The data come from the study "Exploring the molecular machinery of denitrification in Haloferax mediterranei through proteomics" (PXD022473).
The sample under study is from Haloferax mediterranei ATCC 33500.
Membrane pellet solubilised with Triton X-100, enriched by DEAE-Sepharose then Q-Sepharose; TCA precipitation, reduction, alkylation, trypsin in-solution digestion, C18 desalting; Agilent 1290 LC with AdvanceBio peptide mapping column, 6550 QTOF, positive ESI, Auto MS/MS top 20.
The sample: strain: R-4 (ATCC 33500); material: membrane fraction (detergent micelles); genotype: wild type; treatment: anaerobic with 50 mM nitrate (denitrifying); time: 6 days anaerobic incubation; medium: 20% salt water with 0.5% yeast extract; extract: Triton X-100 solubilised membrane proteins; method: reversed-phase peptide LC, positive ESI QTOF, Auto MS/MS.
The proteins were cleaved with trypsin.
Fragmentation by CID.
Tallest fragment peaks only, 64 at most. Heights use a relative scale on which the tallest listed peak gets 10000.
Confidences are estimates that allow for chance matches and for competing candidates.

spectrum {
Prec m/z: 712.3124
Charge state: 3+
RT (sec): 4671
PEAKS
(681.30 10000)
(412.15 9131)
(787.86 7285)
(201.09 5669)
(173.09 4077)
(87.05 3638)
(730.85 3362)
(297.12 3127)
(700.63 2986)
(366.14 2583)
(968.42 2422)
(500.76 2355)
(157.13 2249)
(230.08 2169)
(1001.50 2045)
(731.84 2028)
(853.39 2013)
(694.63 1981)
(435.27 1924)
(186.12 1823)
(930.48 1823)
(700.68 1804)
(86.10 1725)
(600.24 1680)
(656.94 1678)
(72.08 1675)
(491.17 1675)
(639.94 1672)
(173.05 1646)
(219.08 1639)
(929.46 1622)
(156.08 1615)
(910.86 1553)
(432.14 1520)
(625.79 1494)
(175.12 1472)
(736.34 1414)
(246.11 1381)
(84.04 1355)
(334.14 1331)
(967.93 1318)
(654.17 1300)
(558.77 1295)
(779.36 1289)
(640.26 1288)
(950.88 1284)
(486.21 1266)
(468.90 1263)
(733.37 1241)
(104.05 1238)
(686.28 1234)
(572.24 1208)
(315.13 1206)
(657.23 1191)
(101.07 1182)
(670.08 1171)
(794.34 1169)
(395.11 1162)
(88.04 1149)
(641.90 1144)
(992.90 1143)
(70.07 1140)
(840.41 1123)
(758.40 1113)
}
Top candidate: EANDMNVDMDAGNWHFLR [99%]
Explained intensity: 52%
Backbone bonds with an ion: 11 of 17
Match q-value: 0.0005
Protein: Photosynthetic protein synthase I (HFX_1248, I3R401)
Protein positions: 135-152
Neutral mass: 2133.915 Da
Residues whose order the peaks leave open: E1-A2, D8-D10, G12-N13, W14-H15, F16-L17
What each peak is: y1 +R (175.12) | y3 +FL (435.27) | y5 +WH (758.40) | y7 +GN (929.46) | y8++ +A (500.76) | y11++ +DMD (681.30) | y12++ +V (730.85) | y13++ +N (787.86) | y14++ +M (853.39) | y16++ +ND (967.93) | b2 +EA (201.09) | b3 +N (315.13) | y13-NH3++ (779.36) | b3-H2O (297.12) | b4-H2O (412.15) | b6-H2O (657.23) | a2 (173.09) | int ND (230.08) | imm V (72.08) | imm E-H2O (84.04) | imm L/I (86.10) | imm N (87.05) | imm M (104.05)